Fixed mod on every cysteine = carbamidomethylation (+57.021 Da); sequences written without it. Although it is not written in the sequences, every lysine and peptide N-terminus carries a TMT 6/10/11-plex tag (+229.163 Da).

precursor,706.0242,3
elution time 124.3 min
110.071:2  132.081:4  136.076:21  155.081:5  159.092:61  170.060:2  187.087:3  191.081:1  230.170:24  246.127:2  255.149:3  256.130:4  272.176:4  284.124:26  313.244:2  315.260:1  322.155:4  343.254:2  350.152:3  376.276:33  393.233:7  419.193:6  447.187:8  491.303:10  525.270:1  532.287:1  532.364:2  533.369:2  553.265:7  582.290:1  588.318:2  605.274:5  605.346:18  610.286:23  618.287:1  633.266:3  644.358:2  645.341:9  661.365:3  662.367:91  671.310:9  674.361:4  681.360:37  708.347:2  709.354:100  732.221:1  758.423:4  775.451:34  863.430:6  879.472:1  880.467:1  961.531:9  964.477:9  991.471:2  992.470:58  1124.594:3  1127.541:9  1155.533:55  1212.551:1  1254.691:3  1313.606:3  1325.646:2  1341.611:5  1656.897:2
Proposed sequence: YCGVPGEYWLGNDK 0.99
Elemental formula: C91[13C]8H144N20[15N]2O27S
Monoisotopic mass: 2115.0501 Da
Precursor mass error: +0.3 ppm
Matched intensity: 89%
Bond coverage: 12 of 13
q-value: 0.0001
Protein: Fibrinogen beta chain (FGB, A0ABI7Z0Z5)
Organism: Felis catus
Labelled peaks: immonium Y (136.076); int(PG) (155.081); immonium W (159.092); tag ion (230.170); int(PGE) (284.124); int(YW-CO) (322.155); int(YW) (350.152); y1 (376.276); b1 (393.233); int(PGEY) (447.187); y2 (491.303); a2 (525.270); b2 (553.265); a3 (582.290); y3-NH3 (588.318); y3 (605.346); b3 (610.286); int(PGEYW) (633.266); y4-H2O (644.358); y4-NH3 (645.341); y4 (662.367); a4 (681.360); b4 (709.354); y5-NH3 (758.423); y5 (775.451); b6 (863.430); y6 (961.531); a7 (964.477); b7 (992.470); y7 (1124.594); a8 (1127.541); b8 (1155.533); b9 (1341.611)

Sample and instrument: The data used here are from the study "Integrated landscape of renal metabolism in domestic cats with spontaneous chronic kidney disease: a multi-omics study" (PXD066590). Organism: Felis catus. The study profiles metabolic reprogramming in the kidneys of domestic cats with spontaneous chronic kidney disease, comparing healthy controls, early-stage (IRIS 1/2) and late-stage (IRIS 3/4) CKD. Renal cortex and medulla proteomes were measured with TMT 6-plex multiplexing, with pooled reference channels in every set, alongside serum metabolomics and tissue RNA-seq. The sample: material: kidney medulla. Cleavage enzyme: trypsin. Acquired on Orbitrap Fusion Lumos.